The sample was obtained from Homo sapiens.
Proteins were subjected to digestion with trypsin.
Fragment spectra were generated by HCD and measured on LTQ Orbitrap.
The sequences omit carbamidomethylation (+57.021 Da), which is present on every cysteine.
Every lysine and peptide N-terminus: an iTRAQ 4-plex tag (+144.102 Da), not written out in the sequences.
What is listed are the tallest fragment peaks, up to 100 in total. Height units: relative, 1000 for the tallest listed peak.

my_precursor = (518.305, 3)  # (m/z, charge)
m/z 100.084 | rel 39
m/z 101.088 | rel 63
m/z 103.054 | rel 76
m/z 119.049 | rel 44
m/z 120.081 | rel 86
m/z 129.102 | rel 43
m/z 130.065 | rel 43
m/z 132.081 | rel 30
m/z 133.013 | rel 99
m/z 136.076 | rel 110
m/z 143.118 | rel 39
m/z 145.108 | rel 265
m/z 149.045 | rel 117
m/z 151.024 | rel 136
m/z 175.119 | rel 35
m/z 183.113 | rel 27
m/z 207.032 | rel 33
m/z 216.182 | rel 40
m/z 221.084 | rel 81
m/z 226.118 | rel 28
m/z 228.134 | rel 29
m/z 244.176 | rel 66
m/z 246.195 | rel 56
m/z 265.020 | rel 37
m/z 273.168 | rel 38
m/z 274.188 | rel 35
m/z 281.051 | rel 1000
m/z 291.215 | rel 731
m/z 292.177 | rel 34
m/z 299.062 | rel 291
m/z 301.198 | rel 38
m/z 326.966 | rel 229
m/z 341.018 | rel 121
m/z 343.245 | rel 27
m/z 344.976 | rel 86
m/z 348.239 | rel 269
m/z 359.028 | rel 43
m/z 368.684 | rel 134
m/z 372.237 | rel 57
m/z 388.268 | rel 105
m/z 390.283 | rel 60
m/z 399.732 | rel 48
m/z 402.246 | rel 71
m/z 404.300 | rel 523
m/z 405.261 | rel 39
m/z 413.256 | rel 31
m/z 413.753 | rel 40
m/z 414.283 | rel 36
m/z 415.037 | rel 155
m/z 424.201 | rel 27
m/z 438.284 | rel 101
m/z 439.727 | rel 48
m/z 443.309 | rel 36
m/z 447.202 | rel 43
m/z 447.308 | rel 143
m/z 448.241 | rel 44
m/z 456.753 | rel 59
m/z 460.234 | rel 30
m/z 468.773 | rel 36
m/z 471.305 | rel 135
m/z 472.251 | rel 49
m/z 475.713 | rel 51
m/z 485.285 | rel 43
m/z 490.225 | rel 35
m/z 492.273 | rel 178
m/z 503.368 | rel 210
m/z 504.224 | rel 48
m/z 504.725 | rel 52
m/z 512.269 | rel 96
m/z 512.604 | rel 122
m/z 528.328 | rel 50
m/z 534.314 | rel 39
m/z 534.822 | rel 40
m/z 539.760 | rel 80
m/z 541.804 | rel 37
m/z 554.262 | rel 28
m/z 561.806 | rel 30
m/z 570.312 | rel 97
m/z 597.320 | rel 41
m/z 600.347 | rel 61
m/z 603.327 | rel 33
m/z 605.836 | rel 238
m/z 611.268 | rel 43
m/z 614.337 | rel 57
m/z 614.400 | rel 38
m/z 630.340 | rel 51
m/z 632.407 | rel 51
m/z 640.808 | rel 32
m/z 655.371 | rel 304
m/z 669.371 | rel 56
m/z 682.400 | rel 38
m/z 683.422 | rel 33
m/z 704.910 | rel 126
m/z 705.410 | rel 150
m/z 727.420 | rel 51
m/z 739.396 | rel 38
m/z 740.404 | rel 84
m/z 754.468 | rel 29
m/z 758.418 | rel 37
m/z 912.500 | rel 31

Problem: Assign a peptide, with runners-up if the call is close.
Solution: QVVESAYEVIK
Confidence in the match: 0.90

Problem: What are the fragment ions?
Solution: 291.22 y1 | 404.30 y2 | 503.37 y3 | 632.41 y4 | 273.17 b1 | 372.24 b2 | 471.31 b3 | 600.35 b4 | 758.42 b6 | 274.19 y1-NH3 | 614.40 y4-H2O | 669.37 b5-H2O | 740.40 b6-H2O | 443.31 a3 | 136.08 imm Y | 145.11 whole tag

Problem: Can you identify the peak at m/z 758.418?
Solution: m/z: 758.418 | Ion: b6 | Description: the first 6 residues (QVVESA), charge 1+

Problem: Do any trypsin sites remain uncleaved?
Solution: No, none.

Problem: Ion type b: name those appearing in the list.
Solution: b1, b2, b3, b4 and b6.

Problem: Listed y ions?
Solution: y1, y2, y3 and y4.